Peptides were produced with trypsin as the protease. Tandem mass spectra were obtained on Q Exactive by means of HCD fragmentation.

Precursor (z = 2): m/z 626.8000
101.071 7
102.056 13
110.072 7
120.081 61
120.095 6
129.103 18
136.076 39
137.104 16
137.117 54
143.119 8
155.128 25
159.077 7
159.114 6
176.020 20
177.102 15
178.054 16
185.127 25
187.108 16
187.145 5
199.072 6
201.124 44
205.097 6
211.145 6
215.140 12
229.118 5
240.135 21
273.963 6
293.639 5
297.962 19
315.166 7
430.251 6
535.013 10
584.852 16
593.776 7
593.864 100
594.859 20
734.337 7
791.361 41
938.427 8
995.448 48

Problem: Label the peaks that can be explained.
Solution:
- 155.13: y(1) +K(+8.01)
- 430.25: y(3) +FQ
- 734.34: y(6) +GSC(+57.02)
- 791.36: y(7) +G
- 938.43: y(8) +F
- 995.45: y(9) +G
- 159.08: b(2) +AS
- 315.17: b(4) +VG
- 137.12: y(1)-H2O
- 240.14: b(3)-H2O
- 101.07: imm Q
- 120.08: imm F

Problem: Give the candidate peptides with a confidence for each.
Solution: ASVGFGGSC(+57.02)FQK(+8.01)
Assignment confidence: high, 99%
Competing matches: -

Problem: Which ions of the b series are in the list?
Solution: b2 and b4.

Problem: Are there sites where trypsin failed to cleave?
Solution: Zero missed sites.

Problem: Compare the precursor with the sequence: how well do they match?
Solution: The error is +4.5 ppm, given a calculated m/z of 626.7972.

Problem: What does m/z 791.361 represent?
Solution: m/z 791.361 is y(7): the last 7 residues (GGSCFQK), charge 1+.